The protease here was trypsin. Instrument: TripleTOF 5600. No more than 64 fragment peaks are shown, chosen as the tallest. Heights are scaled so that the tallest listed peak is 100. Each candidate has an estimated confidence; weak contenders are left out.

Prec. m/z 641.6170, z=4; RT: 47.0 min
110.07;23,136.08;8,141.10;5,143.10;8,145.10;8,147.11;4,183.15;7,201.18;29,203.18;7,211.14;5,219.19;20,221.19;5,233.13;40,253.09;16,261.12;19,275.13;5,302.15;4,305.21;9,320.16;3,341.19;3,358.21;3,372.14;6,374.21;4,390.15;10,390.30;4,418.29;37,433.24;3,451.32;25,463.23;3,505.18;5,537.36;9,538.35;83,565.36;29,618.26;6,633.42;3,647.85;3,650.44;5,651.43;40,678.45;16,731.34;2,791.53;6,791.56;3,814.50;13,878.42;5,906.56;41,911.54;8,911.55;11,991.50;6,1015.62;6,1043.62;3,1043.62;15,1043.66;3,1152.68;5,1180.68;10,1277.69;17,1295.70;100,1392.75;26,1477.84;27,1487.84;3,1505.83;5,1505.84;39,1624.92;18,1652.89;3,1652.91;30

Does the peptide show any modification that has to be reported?
Yes. Present: an iTRAQ 8-plex tag on the N-terminus and an iTRAQ 8-plex tag on K16.

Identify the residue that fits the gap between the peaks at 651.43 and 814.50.
The spacing of 163.07 matches tyrosine (Y), whose residue mass is 163.06.

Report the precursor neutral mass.
Take the m/z, subtract 1.00728, multiply what remains by 4, and you get 2562.439 Da.

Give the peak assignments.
{"110.07": "immonium H", "136.08": "immonium Y", "183.15": "PL-CO internal", "211.14": "PL internal", "233.13": "PY-CO internal", "253.09": "DH internal", "261.12": "PY internal", "275.13": "HH internal", "305.21": "intact tag", "358.21": "PLF internal", "374.21": "PYL internal", "390.15": "DHH internal", "390.30": "a1", "418.29": "b1", "451.32": "y1", "463.23": "HDPL internal", "505.18": "DHHD internal", "538.35": "y2", "565.36": "b2", "633.42": "y3-H2O", "651.43": "y3", "678.45": "b3", "791.53": "b4", "814.50": "y4", "906.56": "b5", "911.55": "y5", "1015.62": "a6", "1043.62": "b6", "1152.68": "a7", "1180.68": "b7", "1277.69": "b8-H2O", "1295.70": "b8", "1392.75": "b9", "1477.84": "a10", "1487.84": "b10-H2O", "1505.84": "b10", "1624.92": "a11", "1652.91": "b11"}

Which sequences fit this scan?
(itraq8)-LFILDHHDPLFPYLSK(itraq8)
Chance of being right: 99%

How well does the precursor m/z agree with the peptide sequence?
The calculated m/z is 641.6188, so the error is -2.8 ppm.